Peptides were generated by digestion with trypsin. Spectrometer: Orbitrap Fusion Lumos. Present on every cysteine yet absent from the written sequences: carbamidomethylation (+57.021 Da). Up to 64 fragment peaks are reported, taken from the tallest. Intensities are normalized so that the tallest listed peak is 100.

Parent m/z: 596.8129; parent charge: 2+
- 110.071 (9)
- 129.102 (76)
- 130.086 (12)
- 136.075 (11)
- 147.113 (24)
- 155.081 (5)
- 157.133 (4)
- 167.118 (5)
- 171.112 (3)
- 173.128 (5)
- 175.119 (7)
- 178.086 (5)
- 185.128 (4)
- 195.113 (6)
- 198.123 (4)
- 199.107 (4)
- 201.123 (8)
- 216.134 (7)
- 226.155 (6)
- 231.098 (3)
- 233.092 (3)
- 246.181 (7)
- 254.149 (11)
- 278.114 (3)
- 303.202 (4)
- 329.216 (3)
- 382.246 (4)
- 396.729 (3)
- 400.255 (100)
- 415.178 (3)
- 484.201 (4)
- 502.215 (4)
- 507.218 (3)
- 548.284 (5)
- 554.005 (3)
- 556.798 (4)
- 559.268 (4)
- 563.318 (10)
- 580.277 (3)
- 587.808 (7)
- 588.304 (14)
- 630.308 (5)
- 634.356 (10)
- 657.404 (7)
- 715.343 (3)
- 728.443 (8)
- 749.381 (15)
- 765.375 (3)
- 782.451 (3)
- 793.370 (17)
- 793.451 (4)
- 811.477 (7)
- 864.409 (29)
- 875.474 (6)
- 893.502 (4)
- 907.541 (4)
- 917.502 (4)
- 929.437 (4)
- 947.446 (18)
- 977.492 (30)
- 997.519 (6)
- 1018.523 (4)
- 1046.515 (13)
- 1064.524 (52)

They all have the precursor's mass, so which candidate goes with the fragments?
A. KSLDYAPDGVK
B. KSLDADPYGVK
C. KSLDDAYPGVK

C, i.e. KSLDDAYPGVK.

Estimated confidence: 99%
Assignments: y4 at 400.255; y1-H2O at 129.102; y10 at 1064.524; y9 at 977.492; y8 at 864.409; y1 at 147.113; b9 at 947.446; b7 at 793.370; y7 at 749.381; parent-NH3²⁺ at 588.304; b10 at 1046.515; y1-NH3 at 130.086; imm(Y) at 136.075; int(PGV) at 254.149; y5 at 563.318; y6 at 634.356; int(SL) at 201.123; parent-H2O²⁺ at 587.808; y2 at 246.181; b2 at 216.134; int(PG) at 155.081; b6 at 630.308; int(SL-CO) at 173.128; b5 at 559.268; a10 at 1018.523; y3 at 303.202; y4-H2O at 382.246; b2-H2O at 198.123; b9-H2O at 929.437; b2-NH3 at 199.107; a7 at 765.375; b3 at 329.216